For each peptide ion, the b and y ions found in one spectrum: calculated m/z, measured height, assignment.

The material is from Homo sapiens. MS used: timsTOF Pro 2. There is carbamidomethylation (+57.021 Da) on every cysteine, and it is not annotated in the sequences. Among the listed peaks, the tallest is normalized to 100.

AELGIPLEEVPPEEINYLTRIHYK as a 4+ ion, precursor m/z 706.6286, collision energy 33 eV
201.087 [41] b2
314.171 [38] b3
371.193 [46] b4
484.277 [55] b5
581.329 [49] b6
604.333 [33] y9^2
694.413 [34] b7
817.468 [45] y6
823.456 [26] b8
838.444 [35] y13^2
886.970 [100] y14^2
936.504 [32] y15^2
952.499 [58] b9
1001.026 [29] y16^2
1051.567 [31] b10
1065.547 [41] y17^2
1093.615 [20] y8
1122.089 [28] y18^2
1170.615 [40] y19^2
1207.658 [7] y9

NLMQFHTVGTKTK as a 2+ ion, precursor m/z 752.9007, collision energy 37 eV
634.302 [62] b5
734.441 [100] y7
871.500 [55] y8
1018.568 [99] y9
1146.627 [78] y10
1277.667 [86] y11

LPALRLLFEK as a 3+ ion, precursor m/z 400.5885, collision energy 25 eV
495.311 [100] y8^2
543.837 [47] y9^2
551.366 [65] b5
664.450 [12] b6
805.493 [42] y6

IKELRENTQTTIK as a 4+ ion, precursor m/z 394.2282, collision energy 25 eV
242.186 [56] b2
260.197 [31] y2
361.245 [62] y3
371.229 [35] b3
385.232 [45] b6^2
442.253 [41] b7^2
462.292 [100] y4
492.777 [81] b8^2
556.807 [17] b9^2
590.351 [5] y5
602.338 [24] y10^2
640.414 [26] b5
657.854 [25] b11^2
666.859 [28] y11^2
769.457 [17] b6
883.500 [40] b7
984.547 [23] b8
1112.606 [5] b9

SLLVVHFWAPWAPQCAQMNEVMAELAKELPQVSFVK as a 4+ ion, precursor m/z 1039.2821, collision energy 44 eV
575.824 [100] b10^2
704.382 [79] b12^2
1053.588 [85] b9
1146.092 [67] y20^2
1261.626 [58] y22^2
1336.720 [34] b11
1407.757 [51] b12
1409.700 [64] y25^2

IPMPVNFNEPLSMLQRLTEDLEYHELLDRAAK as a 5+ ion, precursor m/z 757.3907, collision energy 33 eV
652.349 [100] b6
673.399 [23] y6
799.417 [32] b7
901.950 [97] y15^2
913.460 [67] b8

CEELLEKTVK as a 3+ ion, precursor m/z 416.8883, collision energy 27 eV
246.181 [75] y2
290.081 [81] b2
347.229 [16] y3
359.229 [87] y6^2
415.771 [19] y7^2
419.123 [76] b3
475.324 [100] y4
532.207 [52] b4
544.814 [64] y9^2
604.366 [89] y5
645.291 [61] b5
717.451 [49] y6
830.535 [86] y7

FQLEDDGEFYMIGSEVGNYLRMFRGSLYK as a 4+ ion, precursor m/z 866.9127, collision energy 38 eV
276.134 [68] b2
310.176 [48] y2
389.218 [37] b3
518.261 [35] b4
633.288 [24] b5
748.315 [14] b6
805.336 [22] b7
852.456 [54] y14^2
934.379 [30] b8
960.493 [52] y16^2
989.004 [100] y17^2
1001.524 [28] y8
1045.546 [55] y18^2
1081.447 [56] b9
1111.066 [52] y19^2
1192.598 [44] y20^2
1244.511 [33] b10
1266.132 [31] y21^2
1375.551 [37] b11

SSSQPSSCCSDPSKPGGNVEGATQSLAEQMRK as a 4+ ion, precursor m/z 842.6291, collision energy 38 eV
381.700 [100] y6^2
390.162 [81] b4
574.247 [81] b6
660.340 [88] y12^2
661.279 [61] b7
724.862 [81] y13^2
762.393 [86] y6
936.965 [26] y18^2
962.509 [84] y8
1093.055 [66] y21^2
1203.500 [60] b24^2
1274.100 [90] y24^2
1448.716 [87] y13